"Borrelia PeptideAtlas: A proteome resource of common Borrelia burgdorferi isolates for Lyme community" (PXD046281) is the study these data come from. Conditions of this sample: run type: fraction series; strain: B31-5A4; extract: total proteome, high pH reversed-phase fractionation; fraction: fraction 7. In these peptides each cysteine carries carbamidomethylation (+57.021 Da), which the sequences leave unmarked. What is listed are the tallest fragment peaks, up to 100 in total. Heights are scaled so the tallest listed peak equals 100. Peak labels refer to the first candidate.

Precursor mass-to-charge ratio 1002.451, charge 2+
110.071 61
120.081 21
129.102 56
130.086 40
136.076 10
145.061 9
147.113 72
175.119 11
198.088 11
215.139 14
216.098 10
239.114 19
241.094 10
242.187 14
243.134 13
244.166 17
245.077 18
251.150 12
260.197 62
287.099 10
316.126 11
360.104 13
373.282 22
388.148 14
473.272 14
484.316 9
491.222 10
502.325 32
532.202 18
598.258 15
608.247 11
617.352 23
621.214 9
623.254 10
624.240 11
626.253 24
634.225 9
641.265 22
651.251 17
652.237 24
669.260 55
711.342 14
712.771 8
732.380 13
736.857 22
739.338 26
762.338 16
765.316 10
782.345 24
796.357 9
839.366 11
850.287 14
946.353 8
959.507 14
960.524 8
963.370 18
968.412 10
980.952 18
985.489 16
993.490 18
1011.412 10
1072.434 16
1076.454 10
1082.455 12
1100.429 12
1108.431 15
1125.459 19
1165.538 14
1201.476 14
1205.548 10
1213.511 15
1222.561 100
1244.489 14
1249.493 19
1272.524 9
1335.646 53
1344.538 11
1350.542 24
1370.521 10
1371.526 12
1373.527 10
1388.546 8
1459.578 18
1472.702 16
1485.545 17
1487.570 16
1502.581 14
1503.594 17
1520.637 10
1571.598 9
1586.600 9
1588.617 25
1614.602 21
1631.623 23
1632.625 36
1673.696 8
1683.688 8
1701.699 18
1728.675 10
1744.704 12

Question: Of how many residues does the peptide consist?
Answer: 18 amino acid residues.

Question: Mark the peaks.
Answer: 110.071 imm. H; 120.081 imm. F; 129.102 y1-H2O; 130.086 y1-NH3; 147.113 y1; 215.139 internal EI-CO; 239.114 internal TH; 242.187 y2-H2O; 243.134 internal EI; 245.077 internal DE; 251.150 internal HL; 260.197 y2; 287.099 internal GDN; 360.104 internal DDE; 373.282 y3; 484.316 y4-H2O; 502.325 y4; 532.202 b5; 617.352 y5; 641.265 a6; 651.251 b6-H2O; 652.237 b6-NH3; 669.260 b6; 732.380 y6; 736.857 y13 2+; 765.316 b7-NH3; 782.345 b7; 839.366 b8; 993.490 y8; 1011.412 b10; 1108.431 b11-NH3; 1125.459 b11; 1165.538 y10; 1205.548 y11-NH3; 1222.561 y11; 1272.524 b12; 1335.646 y12; 1370.521 b13-NH3; 1371.526 b13-NH3 13C; 1472.702 y13; 1485.545 b14-NH3; 1502.581 b14; 1503.594 b14 13C; 1614.602 b15-NH3; 1631.623 b15; 1632.625 b15 13C; 1744.704 b16

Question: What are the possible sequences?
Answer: {"[Acetyl]-TN[Deamidated]GDTHLGGDNFDDEIIK": "90%"}

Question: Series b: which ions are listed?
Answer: b5, b6, b7, b8, b10, b11, b12, b14, b15 and b16.

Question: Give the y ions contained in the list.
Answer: y1, y2, y3, y4, y5, y6, y8, y10, y11, y12 and y13.

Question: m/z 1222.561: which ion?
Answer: At m/z 1222.561: y11, corresponding to the last 11 residues (GGDNFDDEIIK), charge 1+.